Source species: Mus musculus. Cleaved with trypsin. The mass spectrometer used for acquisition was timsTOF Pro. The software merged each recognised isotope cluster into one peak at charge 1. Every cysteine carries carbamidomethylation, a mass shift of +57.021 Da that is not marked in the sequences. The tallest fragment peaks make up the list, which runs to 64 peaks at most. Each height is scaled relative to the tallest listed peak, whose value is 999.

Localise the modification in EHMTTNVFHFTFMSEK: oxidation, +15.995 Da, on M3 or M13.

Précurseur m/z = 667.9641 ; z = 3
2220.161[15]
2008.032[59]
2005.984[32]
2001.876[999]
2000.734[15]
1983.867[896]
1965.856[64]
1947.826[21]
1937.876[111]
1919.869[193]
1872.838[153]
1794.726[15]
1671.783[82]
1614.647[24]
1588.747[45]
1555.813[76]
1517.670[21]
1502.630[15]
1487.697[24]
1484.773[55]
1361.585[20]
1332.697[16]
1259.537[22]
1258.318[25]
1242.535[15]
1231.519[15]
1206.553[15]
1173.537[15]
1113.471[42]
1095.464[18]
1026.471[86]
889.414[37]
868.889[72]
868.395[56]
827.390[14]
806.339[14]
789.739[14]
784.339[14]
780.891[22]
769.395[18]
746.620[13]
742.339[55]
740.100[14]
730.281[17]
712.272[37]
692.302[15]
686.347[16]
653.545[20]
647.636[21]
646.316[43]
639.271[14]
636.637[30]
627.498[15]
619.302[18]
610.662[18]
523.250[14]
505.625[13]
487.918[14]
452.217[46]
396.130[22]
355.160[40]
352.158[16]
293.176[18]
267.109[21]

Take y6 at 742.339, y8 at 1026.471 and y13 at 1588.747: this evidence fits M3 and not M13. The location is M3: EHM[Oxidation]TTNVFHFTFMSEK.

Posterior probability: 99%
Identified fragments:
mz,ion
742.34,y6
889.41,y7
1026.47,y8
1173.54,y9
1487.70,y12
1588.75,y13
868.40,y14 2+
1872.84,y15
267.11,b2
730.28,b6
1113.47,b9
1361.59,b11
1671.78,y14-CH4SO
396.13,b3-H2O
712.27,b6-H2O
1095.46,b9-H2O
1242.54,b10-H2O
2001.88,precursor
868.89,y14 2+ isotope